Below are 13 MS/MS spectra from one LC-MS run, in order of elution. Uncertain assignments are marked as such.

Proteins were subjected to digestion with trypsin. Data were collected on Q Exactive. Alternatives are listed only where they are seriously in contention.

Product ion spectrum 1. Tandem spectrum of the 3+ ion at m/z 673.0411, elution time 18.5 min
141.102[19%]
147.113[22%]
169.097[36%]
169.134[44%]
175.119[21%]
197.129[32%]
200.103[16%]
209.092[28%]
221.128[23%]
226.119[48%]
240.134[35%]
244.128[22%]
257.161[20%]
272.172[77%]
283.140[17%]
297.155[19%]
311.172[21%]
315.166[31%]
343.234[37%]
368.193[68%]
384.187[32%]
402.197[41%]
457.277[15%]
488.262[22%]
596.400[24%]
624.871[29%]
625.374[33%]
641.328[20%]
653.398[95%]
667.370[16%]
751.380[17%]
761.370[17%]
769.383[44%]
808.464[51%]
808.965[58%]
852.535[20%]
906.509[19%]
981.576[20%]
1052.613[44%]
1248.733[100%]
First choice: IADEALQLLLAPNTPQGPR 45%; or LTIEPRQAARM[Oxidation]ILTMTR 10%; or other 45%
The evidence is split between these peptides.
Peak labels (best match):
1248.73  b12
272.17  y2
769.38  y7
384.19  APNT internal
175.12  y1
751.38  y7-H2O
283.14  APN internal
667.37  p-NH3+++

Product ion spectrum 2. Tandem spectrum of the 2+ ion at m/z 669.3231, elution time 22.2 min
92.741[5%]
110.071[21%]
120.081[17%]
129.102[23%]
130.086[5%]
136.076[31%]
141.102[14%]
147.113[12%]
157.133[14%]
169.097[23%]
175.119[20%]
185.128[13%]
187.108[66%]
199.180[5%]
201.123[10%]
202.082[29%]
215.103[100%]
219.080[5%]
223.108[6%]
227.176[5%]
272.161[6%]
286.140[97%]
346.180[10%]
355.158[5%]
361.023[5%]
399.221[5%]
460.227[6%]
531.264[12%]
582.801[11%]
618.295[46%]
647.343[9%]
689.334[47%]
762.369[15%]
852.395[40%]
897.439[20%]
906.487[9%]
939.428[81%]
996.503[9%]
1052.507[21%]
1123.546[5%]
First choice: DVALSYASANGGGR 99%
Peak labels:
215.10  b2
286.14  b3
939.43  y10
187.11  a2
689.33  y8
618.30  y7
852.40  y9
136.08  imm(Y)
1052.51  y11
175.12  y1
157.13  AL-CO internal
185.13  AL internal
531.26  y6
201.12  LS internal
346.18  y4
272.16  ALS internal
460.23  y5
399.22  b4
1123.55  y12

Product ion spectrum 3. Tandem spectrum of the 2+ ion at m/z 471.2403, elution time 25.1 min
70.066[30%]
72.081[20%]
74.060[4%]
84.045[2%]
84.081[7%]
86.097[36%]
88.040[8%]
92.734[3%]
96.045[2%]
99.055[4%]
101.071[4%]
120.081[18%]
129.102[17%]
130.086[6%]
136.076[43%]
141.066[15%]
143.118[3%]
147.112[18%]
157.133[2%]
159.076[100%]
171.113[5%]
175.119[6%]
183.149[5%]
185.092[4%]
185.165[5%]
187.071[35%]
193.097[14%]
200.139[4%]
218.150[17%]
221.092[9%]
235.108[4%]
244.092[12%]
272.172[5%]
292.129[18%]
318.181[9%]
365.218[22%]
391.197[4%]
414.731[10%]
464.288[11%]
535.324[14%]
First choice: DAGYAVFAK 99%
Peak labels:
159.08  a2
136.08  imm(Y)
187.07  b2
365.22  y3
72.08  imm(V)
292.13  AGY internal
120.08  imm(F)
147.11  y1
218.15  y2
129.10  y1-H2O
193.10  GY-CO internal
535.32  y5
244.09  b3
464.29  y4
318.18  AVF internal
221.09  GY internal
88.04  a1
84.08  imm(K-NH3)
130.09  y1-NH3
171.11  AV internal
235.11  YA internal
200.14  y2-H2O
391.20  GYAV internal
143.12  AV-CO internal

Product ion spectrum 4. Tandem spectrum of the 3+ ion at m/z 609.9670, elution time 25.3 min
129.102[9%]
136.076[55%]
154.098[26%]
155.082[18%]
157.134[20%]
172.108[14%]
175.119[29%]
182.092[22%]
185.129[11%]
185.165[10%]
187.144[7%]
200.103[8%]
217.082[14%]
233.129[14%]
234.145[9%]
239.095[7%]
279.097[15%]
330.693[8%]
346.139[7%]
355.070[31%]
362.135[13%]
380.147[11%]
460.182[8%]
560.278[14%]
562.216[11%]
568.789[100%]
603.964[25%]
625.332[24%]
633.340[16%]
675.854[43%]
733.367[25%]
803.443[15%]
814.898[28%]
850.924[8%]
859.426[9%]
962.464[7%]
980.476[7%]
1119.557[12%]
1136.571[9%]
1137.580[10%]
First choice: QAYDTLPYSESEIRR 99%
Peak labels:
568.79  y9++
136.08  imm(Y)
675.85  y11++
175.12  y1
814.90  y13++
733.37  y12++
603.96  p-H2O+++
625.33  y10++
182.09  b2-H2O
279.10  YD internal
172.11  a2
217.08  DT internal
560.28  y9-NH3++
362.14  YDT-H2O internal
380.15  YDT internal
562.22  b5-NH3
1137.58  y9 iso1
1136.57  y9
859.43  y7-NH3
200.10  b2
330.69  y5++
460.18  b4-H2O
346.14  b3-NH3

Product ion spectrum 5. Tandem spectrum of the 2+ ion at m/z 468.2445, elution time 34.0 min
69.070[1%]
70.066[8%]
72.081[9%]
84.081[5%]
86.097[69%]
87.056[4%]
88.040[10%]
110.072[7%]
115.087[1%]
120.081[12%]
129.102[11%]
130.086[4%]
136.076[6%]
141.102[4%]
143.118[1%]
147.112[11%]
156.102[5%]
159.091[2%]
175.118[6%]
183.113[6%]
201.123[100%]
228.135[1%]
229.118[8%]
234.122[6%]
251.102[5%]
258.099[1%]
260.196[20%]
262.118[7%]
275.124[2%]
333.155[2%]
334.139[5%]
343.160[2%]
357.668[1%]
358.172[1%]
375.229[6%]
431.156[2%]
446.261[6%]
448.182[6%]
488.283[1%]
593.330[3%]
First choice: DINFADLK 99%
Peak labels:
201.12  a2
86.10  imm(L/I)
260.20  y2
120.08  imm(F)
129.10  y1-H2O
147.11  y1
88.04  a1
229.12  b2
262.12  NF internal
446.26  y4
448.18  NFAD internal
234.12  NF-CO internal
84.08  imm(K-NH3)
334.14  FAD internal
130.09  y1-NH3
87.06  imm(N)
593.33  y5
333.16  NFA internal
343.16  b3
228.14  IN internal

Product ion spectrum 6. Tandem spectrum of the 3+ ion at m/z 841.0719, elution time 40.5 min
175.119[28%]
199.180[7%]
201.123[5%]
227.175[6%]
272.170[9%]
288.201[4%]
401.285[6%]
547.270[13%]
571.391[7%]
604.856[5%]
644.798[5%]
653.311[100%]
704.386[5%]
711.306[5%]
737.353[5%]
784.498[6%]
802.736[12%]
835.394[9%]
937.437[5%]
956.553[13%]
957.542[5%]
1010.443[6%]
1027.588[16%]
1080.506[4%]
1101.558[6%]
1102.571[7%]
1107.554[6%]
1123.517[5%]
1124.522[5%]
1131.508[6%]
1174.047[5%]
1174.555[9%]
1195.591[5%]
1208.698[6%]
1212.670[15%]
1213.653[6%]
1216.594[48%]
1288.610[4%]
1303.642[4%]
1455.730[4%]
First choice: DRDGLAQVVFDPDRAESFAAADR 90%
Peak labels:
653.31  y12++
1216.59  b11
175.12  y1
547.27  y10++
835.39  p-NH3+++
1174.56  b22++ iso1
1102.57  b10 iso1
1101.56  b10
644.80  y12-NH3++
737.35  y7
937.44  y9
1174.05  b22++
Looks chimeric with: LLDQGQAGDNVGILLR [z=2] - b2 227.18, y2 288.20, y3 401.29, y5 571.39, y7 784.50, y9 956.55, y10 1027.59, y12 1212.67

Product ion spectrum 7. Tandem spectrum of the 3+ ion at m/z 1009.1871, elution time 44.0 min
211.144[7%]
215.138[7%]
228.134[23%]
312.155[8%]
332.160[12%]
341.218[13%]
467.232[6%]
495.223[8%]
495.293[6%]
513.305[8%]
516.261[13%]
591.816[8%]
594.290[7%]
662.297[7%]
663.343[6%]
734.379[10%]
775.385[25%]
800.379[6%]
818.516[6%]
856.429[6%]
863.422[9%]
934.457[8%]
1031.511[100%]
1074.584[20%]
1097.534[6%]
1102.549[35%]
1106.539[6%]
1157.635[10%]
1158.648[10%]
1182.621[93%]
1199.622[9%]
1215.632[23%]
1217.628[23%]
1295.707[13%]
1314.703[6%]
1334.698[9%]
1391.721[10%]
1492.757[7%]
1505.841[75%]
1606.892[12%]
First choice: EISLPNNQHAIPAYYVIAPAEASSNLSR 90%
Peak labels:
1031.51  y10
1102.55  y11
1217.63  b11
1215.63  y12
516.26  y10++
332.16  PAY internal
734.38  y7
863.42  y8
1199.62  b11-H2O
934.46  y9
495.22  PAYY internal
312.16  b3-H2O
215.14  a2
594.29  PAYYV internal
662.30  PNNQHA internal
663.34  y6
856.43  b15++

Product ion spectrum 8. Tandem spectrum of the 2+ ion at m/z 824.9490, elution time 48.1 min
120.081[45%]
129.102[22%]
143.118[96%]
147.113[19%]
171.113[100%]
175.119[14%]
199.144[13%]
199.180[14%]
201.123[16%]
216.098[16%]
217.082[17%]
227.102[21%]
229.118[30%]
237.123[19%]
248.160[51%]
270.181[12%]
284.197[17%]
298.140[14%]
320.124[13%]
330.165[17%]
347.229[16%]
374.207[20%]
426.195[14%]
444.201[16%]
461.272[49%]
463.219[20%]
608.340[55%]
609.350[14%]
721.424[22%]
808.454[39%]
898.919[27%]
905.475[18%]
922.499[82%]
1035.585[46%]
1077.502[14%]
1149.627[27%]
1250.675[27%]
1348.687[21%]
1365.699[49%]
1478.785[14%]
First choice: AVIDTNLNSLFNVTK 99%
Peak labels:
171.11  b2
143.12  a2
922.50  y8
608.34  y5
248.16  y2
461.27  y4
1365.70  y12
1035.59  y9
120.08  imm(F)
808.45  y7
229.12  ID internal
1250.68  y11
1149.63  y10
129.10  y1-H2O
721.42  y6
147.11  y1
905.48  y8-NH3
217.08  DT internal
284.20  b3
330.17  IDT internal
347.23  y3
201.12  SL internal
216.10  TN internal
1478.79  y13

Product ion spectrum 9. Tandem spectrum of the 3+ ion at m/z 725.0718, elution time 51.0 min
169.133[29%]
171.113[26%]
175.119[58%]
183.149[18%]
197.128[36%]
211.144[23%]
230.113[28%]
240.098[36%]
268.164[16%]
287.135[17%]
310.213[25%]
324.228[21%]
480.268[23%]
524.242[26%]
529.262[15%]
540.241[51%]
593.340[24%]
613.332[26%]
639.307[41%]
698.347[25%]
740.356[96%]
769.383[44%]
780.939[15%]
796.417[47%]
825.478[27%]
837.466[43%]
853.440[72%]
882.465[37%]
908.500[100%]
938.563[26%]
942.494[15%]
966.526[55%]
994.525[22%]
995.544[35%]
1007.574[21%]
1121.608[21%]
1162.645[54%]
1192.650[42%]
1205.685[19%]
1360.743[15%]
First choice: VLREDIVIFEGELESLRR 90%
Peak labels:
175.12  y1
825.48  b7
613.33  b5
938.56  b8
480.27  y8++
942.49  y8-NH3
780.94  y13++
Looks chimeric with: EQANVALMFLTGR [z=2] - y5 593.34, y7 837.47, y8 908.50, y9 1007.57, y10 1121.61, y11 1192.65

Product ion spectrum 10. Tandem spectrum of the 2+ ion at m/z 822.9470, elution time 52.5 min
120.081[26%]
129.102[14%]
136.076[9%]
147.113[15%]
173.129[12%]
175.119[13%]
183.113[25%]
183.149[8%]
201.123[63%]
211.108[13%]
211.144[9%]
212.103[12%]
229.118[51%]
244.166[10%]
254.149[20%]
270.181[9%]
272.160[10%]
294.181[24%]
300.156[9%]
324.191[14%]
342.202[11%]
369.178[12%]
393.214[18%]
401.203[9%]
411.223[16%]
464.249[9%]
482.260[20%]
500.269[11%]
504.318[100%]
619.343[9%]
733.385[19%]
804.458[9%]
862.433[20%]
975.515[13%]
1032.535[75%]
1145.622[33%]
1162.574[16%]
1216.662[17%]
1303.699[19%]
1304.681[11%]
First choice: VTLDALDAGAVDFLPK 99%
Peak labels:
504.32  y4
1032.54  y10
201.12  b2
229.12  LD internal
1145.62  y11
120.08  imm(F)
183.11  b2-H2O
482.26  b5-H2O
1216.66  y12
411.22  b4-H2O
147.11  y1
129.10  y1-H2O
173.13  a2
500.27  b5
244.17  y2
211.14  LP internal
300.16  LDA internal
401.20  TLDA internal
619.34  y5
183.15  LP-CO internal

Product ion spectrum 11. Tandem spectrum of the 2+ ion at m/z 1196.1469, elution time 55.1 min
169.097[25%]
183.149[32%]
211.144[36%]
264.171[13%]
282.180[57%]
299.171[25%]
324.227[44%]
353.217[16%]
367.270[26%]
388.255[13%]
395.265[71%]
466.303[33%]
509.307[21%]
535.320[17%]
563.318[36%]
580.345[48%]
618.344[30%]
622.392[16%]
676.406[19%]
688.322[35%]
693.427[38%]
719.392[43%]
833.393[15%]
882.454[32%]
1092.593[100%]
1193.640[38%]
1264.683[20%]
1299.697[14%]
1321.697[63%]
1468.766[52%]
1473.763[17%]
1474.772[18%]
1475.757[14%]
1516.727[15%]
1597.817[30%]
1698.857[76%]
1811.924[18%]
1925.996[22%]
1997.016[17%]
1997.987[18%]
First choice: APILANITEFGATPLYTTEQLK 99%
Peak labels:
1092.59  y9
1698.86  y15
395.27  b4
1321.70  y12
282.18  b3
1468.77  y13
580.35  b6
324.23  PIL internal
719.39  y6
1193.64  y10
693.43  b7
211.14  PI internal
563.32  b6-NH3
466.30  b5
183.15  PI-CO internal
882.45  y7
1597.82  y14
618.34  y5
367.27  a4
169.10  b2
299.17  LAN internal
1926.00  y17
509.31  PILAN internal
1264.68  y11
676.41  b7-NH3
1811.92  y16
1997.02  y18
622.39  PILANI internal
1299.70  b13
388.26  y3
264.17  b3-H2O

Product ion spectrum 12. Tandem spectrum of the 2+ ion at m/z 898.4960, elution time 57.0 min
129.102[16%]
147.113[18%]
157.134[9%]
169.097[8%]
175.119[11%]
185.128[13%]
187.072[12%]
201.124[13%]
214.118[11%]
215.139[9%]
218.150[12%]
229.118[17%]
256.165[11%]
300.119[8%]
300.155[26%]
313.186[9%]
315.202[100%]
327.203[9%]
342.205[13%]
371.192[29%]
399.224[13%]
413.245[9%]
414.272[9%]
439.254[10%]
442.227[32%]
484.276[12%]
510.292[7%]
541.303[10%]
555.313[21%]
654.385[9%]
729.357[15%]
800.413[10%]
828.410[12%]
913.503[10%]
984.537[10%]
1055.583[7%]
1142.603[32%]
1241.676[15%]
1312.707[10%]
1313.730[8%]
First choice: LDIAAAVSAALADEAVPAK 99%
Peak labels:
315.20  y3
1142.60  y12
371.19  DIAA internal
300.16  DIA internal
555.31  b6
147.11  y1
229.12  b2
129.10  y1-H2O
1241.68  y13
185.13  IA internal
342.21  b3
201.12  a2
187.07  AD internal
484.28  b5
218.15  y2
214.12  AAA internal
256.17  IAA internal
913.50  y9
800.41  y8
984.54  y10
1312.71  y14
327.20  IAAA internal
413.25  b4
313.19  AAAV internal
654.39  b7
157.13  IA-CO internal
414.27  y4
169.10  PA internal
1055.58  y11

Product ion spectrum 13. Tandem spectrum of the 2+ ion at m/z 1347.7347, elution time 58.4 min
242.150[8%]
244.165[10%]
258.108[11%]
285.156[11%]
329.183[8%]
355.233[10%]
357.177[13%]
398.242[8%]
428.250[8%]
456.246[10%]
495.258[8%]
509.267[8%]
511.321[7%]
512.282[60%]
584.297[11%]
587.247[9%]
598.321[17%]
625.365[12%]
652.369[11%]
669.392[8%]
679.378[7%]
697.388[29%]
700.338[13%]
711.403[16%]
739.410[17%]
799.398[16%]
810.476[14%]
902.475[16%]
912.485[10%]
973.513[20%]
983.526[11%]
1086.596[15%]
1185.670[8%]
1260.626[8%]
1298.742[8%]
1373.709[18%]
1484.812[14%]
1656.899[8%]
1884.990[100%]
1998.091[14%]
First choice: VAEGVQLLPMTAGEIVLAFNLP[Oxidation]GNPK 95%
Peak labels:
1884.99  y18
697.39  b7
973.51  y9
902.48  y8
1086.60  y10
1484.81  y14
810.48  b8
1998.09  y19
357.18  b4
285.16  GVQ internal
258.11  AEG internal
584.30  b6
244.17  y2
355.23  QLL internal
456.25  b5
587.25  PMTAGE internal
669.39  a7
242.15  QL internal
1656.90  y16
329.18  a4
1185.67  y11
398.24  GVQL internal
428.25  a5
1298.74  y12
679.38  b7-H2O